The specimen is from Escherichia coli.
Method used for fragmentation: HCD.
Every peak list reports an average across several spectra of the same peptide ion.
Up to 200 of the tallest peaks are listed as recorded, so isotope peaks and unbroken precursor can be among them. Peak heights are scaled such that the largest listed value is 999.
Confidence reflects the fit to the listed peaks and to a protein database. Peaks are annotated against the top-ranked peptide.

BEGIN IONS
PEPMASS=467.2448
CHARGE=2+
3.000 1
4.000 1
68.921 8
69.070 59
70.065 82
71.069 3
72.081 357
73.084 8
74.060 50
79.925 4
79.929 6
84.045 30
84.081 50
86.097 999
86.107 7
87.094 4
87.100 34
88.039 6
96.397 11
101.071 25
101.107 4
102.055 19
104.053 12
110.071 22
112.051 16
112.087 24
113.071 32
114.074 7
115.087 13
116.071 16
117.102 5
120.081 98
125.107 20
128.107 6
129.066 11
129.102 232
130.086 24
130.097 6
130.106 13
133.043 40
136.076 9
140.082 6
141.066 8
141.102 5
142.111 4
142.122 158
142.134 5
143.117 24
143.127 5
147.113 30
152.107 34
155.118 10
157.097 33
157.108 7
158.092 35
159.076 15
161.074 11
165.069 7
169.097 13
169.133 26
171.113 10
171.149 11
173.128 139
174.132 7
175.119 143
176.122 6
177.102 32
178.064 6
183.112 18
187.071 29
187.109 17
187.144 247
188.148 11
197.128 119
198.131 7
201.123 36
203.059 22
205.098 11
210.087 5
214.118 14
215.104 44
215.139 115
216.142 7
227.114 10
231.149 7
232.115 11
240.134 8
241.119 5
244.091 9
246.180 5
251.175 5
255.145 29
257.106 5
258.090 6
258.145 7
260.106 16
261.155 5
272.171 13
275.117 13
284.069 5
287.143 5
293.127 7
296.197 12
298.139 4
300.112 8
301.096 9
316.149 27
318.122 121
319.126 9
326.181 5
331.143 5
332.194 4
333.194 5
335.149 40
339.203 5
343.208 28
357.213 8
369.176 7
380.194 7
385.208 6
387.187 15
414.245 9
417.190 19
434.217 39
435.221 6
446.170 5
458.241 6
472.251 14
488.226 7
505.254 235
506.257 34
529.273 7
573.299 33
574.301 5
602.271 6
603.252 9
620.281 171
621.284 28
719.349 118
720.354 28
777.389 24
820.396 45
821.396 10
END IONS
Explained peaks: 175.119 is y1 +R, 335.149 is y2 +C(cam), 434.217 is y3 +V, 505.254 is y4 +A, 620.281 is y5 +D, 719.349 is y6 +V, 820.396 is y7 +T, 215.139 is b2 +IT, 157.108 is y1-H2O, 158.092 is y1-NH3, 318.122 is y2-NH3, 417.190 is y3-NH3, 488.226 is y4-NH3, 602.271 is y5-H2O, 603.252 is y5-NH3, 197.128 is b2-H2O, 296.197 is b3-H2O, 187.144 is a2, 458.241 is precursor-H2O(2+), 143.117 is internal AV-CO, 159.076 is internal DA-CO, 171.113 is internal AV, 173.128 is internal TV-CO, 183.112 is internal TV-H2O, 187.071 is internal DA, 187.109 is internal VD-CO, 201.123 is internal TV, 215.104 is internal VD, 232.115 is internal VC(cam)-CO, 260.106 is internal VC(cam), 298.139 is internal TVD-H2O, 316.149 is internal TVD, 331.143 is internal AVC(cam), 385.208 is internal VDAV, 387.187 is internal TVDA, 446.170 is internal DAVC(cam), 72.081 is imm(V), 74.060 is imm(T), 86.097 is imm(L/I), 88.039 is imm(D), 112.087 is imm(R-NH3), 133.043 is imm(C(cam)), 73.084 is imm(V) isotope, 87.100 is imm(L/I) isotope, 174.132 is internal TV-CO isotope, 176.122 is y1 isotope, 188.148 is a2 isotope, 198.131 is b2-H2O isotope, 216.142 is b2 isotope, 319.126 is y2-NH3 isotope, 435.221 is y3 isotope, 506.257 is y4 isotope, 621.284 is y5 isotope, 720.354 is y6 isotope, 821.396 is y7 isotope
Best candidate: ITVDAVC(cam)R, probability 99%
Modifications: carbamidomethylation on C7; Order not fixed by the main ion series: none